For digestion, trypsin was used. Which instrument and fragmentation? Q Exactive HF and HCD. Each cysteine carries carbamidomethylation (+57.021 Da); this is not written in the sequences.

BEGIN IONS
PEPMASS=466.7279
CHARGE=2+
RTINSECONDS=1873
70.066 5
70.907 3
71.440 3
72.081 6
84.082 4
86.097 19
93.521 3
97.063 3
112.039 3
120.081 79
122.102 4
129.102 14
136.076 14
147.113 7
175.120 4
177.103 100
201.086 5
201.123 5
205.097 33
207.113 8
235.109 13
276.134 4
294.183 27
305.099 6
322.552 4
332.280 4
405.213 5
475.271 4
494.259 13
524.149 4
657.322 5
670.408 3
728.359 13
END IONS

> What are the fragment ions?
  147.11 y1
  294.18 y2
  494.26 y4
  657.32 y5
  728.36 y6
  205.10 b2
  276.13 b3
  129.10 y1-H2O
  405.21 y3-H2O
  177.10 a2
  201.09 int. AE
  207.11 int. AY-CO
  235.11 int. AY
  84.08 imm K-NH3
  120.08 imm F
  136.08 imm Y

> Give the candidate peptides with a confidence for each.
1) GFAYAEFK | high

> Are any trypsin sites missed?
None were missed.

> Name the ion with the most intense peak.
Ion: a2. m/z: 177.103. Corresponds to the first 2 residues (GF), charge 1+, minus CO.